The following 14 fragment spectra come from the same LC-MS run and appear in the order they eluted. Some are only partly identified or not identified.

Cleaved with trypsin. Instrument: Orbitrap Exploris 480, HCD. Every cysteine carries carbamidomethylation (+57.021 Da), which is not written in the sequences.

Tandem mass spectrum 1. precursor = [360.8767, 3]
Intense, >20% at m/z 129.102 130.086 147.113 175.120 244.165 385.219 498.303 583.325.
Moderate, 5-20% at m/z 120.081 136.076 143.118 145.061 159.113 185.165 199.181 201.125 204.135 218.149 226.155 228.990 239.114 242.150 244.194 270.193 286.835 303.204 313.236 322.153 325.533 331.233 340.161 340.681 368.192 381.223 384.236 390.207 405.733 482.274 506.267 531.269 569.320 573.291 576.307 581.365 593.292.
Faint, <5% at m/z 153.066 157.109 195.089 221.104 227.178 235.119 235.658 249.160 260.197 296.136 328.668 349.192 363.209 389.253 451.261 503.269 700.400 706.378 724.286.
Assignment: unassigned

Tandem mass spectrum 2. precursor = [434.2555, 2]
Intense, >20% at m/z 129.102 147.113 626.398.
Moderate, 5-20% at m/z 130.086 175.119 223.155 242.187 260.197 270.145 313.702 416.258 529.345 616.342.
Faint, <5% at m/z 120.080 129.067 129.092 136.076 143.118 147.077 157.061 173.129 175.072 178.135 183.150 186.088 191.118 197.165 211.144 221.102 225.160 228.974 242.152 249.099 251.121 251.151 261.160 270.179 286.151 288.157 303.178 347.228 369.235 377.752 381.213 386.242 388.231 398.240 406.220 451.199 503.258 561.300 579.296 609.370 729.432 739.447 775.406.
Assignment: no reliable match

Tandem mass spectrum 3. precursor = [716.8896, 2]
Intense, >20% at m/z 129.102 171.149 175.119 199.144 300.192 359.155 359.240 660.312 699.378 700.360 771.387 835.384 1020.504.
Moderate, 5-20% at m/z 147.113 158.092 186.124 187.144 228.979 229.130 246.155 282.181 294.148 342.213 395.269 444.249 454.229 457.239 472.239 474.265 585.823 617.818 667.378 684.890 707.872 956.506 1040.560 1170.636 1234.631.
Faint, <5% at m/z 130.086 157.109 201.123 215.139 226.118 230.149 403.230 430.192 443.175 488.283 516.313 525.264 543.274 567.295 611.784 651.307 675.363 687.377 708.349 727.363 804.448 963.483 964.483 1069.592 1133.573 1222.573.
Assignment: unassigned

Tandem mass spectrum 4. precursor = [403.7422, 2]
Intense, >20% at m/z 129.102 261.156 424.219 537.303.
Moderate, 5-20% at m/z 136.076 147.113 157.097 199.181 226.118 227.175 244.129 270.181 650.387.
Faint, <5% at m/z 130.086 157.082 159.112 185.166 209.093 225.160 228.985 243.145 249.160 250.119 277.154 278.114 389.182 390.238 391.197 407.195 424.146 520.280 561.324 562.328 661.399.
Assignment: GVIIYNK
Est. probability: 90%
Alternatives: -
Backbone bonds with an ion: 5 of 6
Peaks accounted for:
147.113  y1 +K
261.156  y2 +N
424.219  y3 +Y
537.303  y4 +I
650.387  y5 +I
157.097  b2 +GV
270.181  b3 +I
130.086  y1-NH3
243.145  y2-H2O
244.129  y2-NH3
407.195  y3-NH3
520.280  y4-NH3
129.102  a2
199.181  II-CO internal
227.175  II internal
249.160  IY-CO internal
250.119  YN-CO internal
277.154  IY internal
278.114  YN internal
390.238  IIY internal
391.197  IYN internal
136.076  imm Y

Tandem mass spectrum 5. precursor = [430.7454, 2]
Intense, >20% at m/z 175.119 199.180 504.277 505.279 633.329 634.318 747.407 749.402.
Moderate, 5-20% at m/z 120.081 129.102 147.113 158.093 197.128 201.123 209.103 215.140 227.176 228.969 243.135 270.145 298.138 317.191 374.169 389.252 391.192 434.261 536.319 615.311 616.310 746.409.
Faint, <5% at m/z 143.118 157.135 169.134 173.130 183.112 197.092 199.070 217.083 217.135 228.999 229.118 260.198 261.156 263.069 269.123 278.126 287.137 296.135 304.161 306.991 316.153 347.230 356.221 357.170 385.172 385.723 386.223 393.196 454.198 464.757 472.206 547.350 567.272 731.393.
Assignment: unidentified

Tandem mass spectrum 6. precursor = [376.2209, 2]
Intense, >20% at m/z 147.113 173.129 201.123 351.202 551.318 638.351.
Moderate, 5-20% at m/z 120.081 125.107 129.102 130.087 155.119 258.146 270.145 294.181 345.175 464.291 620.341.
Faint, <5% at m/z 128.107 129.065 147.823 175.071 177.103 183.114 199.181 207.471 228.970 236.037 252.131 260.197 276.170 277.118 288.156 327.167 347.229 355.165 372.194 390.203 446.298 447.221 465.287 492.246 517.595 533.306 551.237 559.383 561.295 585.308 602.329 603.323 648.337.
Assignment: LSSLGFK
Est. probability: 95%
Alternatives: -
Backbone bonds with an ion: 6 of 6
Peaks accounted for:
147.113  y1 +K
294.181  y2 +F
351.202  y3 +G
464.291  y4 +L
551.318  y5 +S
638.351  y6 +S
201.123  b2 +LS
288.156  b3 +S
129.102  y1-H2O
130.087  y1-NH3
276.170  y2-H2O
533.306  y5-H2O
620.341  y6-H2O
183.114  b2-H2O
270.145  b3-H2O
173.129  a2
175.071  SS internal
258.146  SLG internal
345.175  SSLG internal
120.081  imm F

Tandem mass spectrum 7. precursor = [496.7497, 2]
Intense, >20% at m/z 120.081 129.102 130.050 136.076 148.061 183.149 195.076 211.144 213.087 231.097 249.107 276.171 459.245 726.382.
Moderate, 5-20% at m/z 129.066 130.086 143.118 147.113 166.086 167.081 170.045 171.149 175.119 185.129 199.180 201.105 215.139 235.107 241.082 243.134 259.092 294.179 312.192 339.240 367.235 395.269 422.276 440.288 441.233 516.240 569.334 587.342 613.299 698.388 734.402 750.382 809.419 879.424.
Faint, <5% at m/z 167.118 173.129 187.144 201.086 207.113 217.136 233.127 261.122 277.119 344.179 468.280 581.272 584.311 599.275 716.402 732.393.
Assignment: EEFKPLTE
Est. probability: 90%
Alternatives: -
Backbone bonds with an ion: 5 of 7
Peaks accounted for:
148.061  y1 +E
249.107  y2 +T
459.245  y4 +PL
587.342  y5 +K
294.179  y5(2+)
734.402  y6 +F
259.092  b2 +EE
130.050  y1-H2O
344.179  y3-H2O
441.233  y4-H2O
569.334  y5-H2O
716.402  y6-H2O
241.082  b2-H2O
516.240  b4-H2O
613.299  b5-H2O
726.382  b6-H2O
231.097  a2
183.149  PL-CO internal
187.144  LT-CO internal
211.144  PL internal
215.139  LT internal
276.171  FK internal
277.119  EF internal
312.192  PLT internal
339.240  KPL internal
440.288  KPLT internal
120.081  imm F

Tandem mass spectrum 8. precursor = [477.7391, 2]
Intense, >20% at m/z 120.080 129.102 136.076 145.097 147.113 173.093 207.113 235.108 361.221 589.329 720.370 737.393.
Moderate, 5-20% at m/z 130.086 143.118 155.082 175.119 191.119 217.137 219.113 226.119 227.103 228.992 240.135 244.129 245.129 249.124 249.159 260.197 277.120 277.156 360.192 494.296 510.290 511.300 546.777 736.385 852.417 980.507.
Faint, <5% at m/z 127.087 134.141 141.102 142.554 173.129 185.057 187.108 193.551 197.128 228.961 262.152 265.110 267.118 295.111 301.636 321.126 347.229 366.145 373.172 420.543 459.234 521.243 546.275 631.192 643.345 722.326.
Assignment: no reliable match

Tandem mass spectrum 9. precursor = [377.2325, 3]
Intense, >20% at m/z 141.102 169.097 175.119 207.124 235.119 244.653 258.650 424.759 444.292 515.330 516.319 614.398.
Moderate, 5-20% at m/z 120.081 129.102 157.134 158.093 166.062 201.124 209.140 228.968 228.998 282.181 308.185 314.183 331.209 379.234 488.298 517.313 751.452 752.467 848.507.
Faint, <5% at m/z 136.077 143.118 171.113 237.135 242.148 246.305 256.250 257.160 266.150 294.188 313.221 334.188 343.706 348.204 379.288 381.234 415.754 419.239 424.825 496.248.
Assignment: none found

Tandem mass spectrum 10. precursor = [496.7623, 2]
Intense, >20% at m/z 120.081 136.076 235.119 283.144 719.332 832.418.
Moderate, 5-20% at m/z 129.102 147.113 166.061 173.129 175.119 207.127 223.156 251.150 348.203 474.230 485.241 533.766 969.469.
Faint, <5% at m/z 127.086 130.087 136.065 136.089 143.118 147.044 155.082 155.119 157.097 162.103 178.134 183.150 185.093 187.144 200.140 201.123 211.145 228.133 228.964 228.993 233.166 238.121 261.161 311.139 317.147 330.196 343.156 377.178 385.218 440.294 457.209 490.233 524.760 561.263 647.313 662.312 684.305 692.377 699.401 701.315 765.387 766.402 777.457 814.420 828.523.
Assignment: no confident match

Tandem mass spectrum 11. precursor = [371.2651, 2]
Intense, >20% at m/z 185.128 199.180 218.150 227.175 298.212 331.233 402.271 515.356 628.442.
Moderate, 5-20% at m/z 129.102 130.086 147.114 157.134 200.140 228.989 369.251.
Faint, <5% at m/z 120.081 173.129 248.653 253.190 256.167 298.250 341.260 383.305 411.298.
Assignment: LLLAIAK
Est. probability: 98%
Alternatives: -
Backbone bonds with an ion: 6 of 6
Peaks accounted for:
147.114  y1 +K
218.150  y2 +A
331.233  y3 +I
402.271  y4 +A
515.356  y5 +L
628.442  y6 +L
227.175  b2 +LL
411.298  b4 +LA
129.102  y1-H2O
130.086  y1-NH3
200.140  y2-H2O
199.180  a2
383.305  a4
157.134  LA-CO internal
185.128  LA internal
256.167  AIA internal
298.212  LLA internal
369.251  LAIA internal

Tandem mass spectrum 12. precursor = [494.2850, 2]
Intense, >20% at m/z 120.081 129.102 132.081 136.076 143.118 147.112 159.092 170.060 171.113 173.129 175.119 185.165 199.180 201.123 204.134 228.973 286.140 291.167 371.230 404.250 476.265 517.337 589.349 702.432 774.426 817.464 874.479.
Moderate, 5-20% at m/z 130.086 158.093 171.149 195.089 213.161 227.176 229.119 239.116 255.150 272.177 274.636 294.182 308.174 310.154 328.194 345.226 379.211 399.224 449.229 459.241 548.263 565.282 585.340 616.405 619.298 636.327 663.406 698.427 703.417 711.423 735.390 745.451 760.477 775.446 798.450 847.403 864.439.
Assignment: no reliable match

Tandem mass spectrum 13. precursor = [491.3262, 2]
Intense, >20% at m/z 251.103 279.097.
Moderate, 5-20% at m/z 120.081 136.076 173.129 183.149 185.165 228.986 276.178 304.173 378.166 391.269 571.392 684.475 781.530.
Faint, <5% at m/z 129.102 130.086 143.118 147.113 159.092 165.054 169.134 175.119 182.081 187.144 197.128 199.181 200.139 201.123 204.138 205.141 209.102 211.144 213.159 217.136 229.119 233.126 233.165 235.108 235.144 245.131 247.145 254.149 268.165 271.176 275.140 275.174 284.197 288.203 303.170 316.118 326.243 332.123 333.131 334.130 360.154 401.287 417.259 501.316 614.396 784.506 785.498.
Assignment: SIPLGLLLR
Est. probability: 85%
Alternatives: none of these (confidence 15%)
Backbone bonds with an ion: 6 of 8
Peaks accounted for:
175.119  y1 +R
288.203  y2 +L
401.287  y3 +L
571.392  y5 +GL
684.475  y6 +L
781.530  y7 +P
391.269  y7(2+)
201.123  b2 +SI
271.176  y2-NH3
173.129  a2

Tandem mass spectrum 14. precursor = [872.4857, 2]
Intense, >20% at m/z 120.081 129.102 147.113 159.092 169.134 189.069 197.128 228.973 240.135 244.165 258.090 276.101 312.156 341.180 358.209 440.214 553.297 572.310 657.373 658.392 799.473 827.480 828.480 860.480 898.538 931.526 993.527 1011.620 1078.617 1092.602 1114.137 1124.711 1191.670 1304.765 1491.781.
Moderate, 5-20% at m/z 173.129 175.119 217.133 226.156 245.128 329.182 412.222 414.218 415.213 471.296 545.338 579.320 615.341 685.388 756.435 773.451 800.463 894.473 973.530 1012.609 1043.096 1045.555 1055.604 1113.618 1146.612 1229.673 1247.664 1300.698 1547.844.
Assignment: none found